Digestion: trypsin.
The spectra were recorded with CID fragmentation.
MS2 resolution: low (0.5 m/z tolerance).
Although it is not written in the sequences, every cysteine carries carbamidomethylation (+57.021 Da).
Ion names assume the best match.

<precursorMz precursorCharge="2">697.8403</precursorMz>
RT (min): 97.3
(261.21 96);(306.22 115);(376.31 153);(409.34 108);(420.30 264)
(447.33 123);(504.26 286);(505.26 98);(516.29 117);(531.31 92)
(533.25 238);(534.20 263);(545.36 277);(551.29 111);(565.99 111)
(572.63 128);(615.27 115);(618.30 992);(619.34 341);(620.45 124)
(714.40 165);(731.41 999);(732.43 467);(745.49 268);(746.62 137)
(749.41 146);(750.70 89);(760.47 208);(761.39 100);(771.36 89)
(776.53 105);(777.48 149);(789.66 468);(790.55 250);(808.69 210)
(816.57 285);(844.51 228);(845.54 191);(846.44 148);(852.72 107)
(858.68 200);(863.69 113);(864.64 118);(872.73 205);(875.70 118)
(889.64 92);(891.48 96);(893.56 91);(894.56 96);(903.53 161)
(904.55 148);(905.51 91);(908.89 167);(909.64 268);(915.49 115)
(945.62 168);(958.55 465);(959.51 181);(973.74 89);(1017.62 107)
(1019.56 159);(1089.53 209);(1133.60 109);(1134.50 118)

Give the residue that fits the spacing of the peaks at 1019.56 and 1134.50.
Spacing 114.94 -> aspartate (D), residue mass 115.03.

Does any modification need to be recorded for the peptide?
None to report.

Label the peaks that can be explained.
261.21 → y2 +NK
376.31 → y3 +D
447.33 → y4 +A
504.26 → y5 +G
618.30 → y6 +N
731.41 → y7 +L
844.51 → y8 +I
958.55 → y9 +N
1089.53 → y10 +M
545.36 → y10²⁺
306.22 → b3 +AAY
551.29 → b5 +MN
777.48 → b7 +IL
891.48 → b8 +N
1019.56 → b10 +GA
1134.50 → b11 +D
714.40 → y7-NH3
533.25 → b5-H2O
534.20 → b5-NH3
505.26 → y5 13C
619.34 → y6 13C
732.43 → y7 13C
959.51 → y9 13C

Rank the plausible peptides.
1. AAYMNILNGADNK | 0.99

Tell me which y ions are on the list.
y2, y3, y4, y5, y6, y7, y8, y9 and y10.

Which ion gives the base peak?
You are looking at y7 at m/z 731.41, which corresponds to the last 7 residues (LNGADNK), charge 1+.

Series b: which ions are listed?
b3, b5, b7, b8, b10 and b11.